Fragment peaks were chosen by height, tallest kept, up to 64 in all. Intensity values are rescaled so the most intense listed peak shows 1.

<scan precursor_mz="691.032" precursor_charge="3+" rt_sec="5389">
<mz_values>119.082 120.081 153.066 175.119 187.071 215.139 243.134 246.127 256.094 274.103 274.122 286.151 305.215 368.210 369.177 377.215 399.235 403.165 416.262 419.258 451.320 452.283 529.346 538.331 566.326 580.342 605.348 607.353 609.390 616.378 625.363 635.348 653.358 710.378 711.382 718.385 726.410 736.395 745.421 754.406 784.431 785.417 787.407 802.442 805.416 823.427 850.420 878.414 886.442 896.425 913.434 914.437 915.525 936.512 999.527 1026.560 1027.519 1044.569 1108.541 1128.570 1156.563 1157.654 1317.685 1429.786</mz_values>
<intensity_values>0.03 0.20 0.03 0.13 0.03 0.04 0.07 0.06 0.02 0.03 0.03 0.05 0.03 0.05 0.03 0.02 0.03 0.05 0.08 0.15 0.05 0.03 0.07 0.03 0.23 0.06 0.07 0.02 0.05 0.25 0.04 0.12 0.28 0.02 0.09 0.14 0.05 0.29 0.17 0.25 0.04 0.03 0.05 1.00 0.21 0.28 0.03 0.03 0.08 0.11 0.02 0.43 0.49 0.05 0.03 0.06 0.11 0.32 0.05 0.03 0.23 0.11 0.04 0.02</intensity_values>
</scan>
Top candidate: (tmtpro)-NFSTC(cam)LELGESLLQR
Probability correct: 99%
Molecular formula: C83[13C]7H148N22[15N]2O29S | Matched intensity: 80% | Cleavages seen: 13 of 14 | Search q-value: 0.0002 | Stretches of unproven order: L13-Q14
Identified fragments:
120.081: immonium F
175.119: y1
187.071: GE internal
215.139: LE-CO internal
243.134: LE internal
246.127: C(cam)L-CO internal
256.094: GES-H2O internal
274.103: GES internal
274.122: C(cam)L internal
286.151: y2-NH3
305.215: whole tag
399.235: y3-NH3
403.165: C(cam)LE internal
416.262: y3
419.258: b1
529.346: y4
538.331: a2
566.326: b2
616.378: y5
625.363: a3
635.348: b3-H2O
653.358: b3
726.410: a4
736.395: b4-H2O
745.421: y6
754.406: b4
784.431: y7-H2O
785.417: y7-NH3
802.442: y7
886.442: a5
896.425: b5-H2O
914.437: b5
915.525: y8
999.527: a6
1026.560: y9-H2O
1027.519: b6
1044.569: y9
1128.570: a7
1156.563: b7
1157.654: y10
1317.685: y11

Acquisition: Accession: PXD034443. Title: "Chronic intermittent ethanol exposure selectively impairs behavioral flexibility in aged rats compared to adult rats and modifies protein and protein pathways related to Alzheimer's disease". Sampled organism(s): Rattus norvegicus. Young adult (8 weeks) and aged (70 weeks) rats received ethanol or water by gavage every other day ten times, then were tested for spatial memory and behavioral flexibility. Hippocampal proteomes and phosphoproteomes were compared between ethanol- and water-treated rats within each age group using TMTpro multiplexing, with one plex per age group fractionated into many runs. The sample: material: hippocampus; time: aged (70 weeks old at start); tmt mix: ethanol gavage and water gavage rats; fraction: 4. Protein digestion was performed with trypsin. For these measurements the instrument was Q Exactive HF.